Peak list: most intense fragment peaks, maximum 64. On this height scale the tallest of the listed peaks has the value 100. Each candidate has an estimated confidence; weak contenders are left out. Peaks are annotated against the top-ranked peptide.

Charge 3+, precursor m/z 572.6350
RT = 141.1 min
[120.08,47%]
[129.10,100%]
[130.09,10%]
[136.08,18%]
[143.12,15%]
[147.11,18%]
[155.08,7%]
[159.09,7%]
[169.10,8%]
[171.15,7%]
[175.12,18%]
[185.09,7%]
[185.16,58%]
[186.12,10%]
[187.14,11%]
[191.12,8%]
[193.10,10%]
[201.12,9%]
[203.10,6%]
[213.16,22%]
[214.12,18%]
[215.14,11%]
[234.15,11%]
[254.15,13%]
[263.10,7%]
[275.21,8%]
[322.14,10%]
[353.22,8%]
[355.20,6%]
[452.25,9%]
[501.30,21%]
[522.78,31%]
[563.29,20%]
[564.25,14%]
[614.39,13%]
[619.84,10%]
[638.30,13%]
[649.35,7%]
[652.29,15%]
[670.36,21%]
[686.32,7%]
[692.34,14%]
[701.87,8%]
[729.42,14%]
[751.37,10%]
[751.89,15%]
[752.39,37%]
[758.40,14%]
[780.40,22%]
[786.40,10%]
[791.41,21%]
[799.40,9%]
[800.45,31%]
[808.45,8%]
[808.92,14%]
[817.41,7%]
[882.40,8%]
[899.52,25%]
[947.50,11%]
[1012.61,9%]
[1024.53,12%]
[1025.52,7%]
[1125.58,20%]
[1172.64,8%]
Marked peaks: 147.11 [y1], 234.15 [y2], 452.25 [y4], 808.45 [y7], 1024.53 [y9], 1125.58 [y10], 563.29 [y10^2], 619.84 [y11^2], 670.36 [y12^2], 751.89 [y13^2], 780.40 [y14^2], 214.12 [b2], 130.09 [y1-NH3], 129.10 [a1], 186.12 [a2], 322.14 [int(GYT)], 120.08 [imm. F], 136.08 [imm. Y]
Likeliest peptide: (+57.02)-VGYTITTDKLDAFSK
Est. probability: 0.65
Measured neutral mass: 1714.883 Da

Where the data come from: Conditions of this sample: organism: Synechococcus; treatment: cyanophage infection. Cleaved with trypsin. Run on Q Exactive, fragmented with HCD.